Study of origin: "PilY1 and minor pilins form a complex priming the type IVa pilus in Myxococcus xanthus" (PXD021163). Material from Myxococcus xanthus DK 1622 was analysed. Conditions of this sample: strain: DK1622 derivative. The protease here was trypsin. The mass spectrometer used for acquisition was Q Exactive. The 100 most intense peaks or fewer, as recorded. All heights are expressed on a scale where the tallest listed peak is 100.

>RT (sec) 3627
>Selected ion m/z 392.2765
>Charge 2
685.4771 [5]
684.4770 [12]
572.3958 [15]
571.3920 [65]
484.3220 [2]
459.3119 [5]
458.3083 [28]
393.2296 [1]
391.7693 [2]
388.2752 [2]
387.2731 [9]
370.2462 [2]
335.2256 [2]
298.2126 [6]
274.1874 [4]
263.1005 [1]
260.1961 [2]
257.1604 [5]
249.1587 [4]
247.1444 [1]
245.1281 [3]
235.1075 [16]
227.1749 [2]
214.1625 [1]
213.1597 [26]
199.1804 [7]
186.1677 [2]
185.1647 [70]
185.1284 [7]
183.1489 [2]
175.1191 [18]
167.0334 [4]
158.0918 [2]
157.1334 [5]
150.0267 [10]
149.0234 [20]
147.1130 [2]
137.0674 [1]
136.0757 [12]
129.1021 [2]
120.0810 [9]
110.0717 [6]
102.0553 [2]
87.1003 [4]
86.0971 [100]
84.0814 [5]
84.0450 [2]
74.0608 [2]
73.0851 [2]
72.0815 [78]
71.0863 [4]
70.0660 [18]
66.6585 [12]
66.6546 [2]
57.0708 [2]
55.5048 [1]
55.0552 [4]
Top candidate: VLLALVR 0.99
Calculated monoisotopic mass: 782.5378 Da; Precursor error: +0.8 ppm; Intensity explained: 75%; Backbone bonds with an ion: 6 of 6; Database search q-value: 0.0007; Precursor neutral mass: 782.538 Da; Residues whose order the peaks leave open: none
Peak labels:
72.0815,immonium V
73.0851,immonium V M+1
86.0971,immonium L/I
87.1003,immonium L/I M+1
157.1334,int. LA-CO
158.0918,y1-NH3
175.1191,y1
185.1284,int. LA
185.1647,a2
186.1677,a2 M+1
199.1804,int. LL-CO
213.1597,b2
214.1625,b2 M+1
227.1749,int. LL
257.1604,y2-NH3
274.1874,y2
298.2126,int. LLA
370.2462,y3-NH3
387.2731,y3
388.2752,y3 M+1
458.3083,y4
459.3119,y4 M+1
571.3920,y5
572.3958,y5 M+1
684.4770,y6
685.4771,y6 M+1